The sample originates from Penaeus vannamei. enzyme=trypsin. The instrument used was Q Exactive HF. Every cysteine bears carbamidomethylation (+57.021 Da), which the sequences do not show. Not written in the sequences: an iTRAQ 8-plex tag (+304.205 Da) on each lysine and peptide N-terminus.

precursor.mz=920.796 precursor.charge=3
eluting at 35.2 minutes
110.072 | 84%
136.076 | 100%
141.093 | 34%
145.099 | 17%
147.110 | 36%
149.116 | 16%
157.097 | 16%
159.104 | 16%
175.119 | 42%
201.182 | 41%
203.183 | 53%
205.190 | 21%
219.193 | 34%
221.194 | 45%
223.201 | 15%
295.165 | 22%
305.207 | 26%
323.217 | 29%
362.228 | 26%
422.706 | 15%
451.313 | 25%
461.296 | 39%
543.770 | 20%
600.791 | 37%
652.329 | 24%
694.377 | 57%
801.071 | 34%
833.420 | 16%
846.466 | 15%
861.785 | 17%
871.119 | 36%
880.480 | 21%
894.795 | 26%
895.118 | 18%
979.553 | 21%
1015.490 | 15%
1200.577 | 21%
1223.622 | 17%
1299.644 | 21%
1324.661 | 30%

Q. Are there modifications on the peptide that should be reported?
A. No reportable modification.

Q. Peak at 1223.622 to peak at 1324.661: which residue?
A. A residue mass of 101.048, that of threonine (T), matches the observed gap of 101.039.

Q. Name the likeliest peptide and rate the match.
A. SHEEGLENVHTEDVSVPHWVR (0.99)

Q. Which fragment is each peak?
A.
  110.072 imm H
  175.119 y1
  422.706 b5^2+
  543.770 b7^2+
  600.791 b8^2+
  694.377 y5
  880.480 y7
  979.553 y8
  1200.577 b8
  1223.622 y10
  1299.644 b9
  1324.661 y11

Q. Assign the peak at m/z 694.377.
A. The identity of the m/z 694.377 peak is y5: the last 5 residues (PHWVR), charge 1+.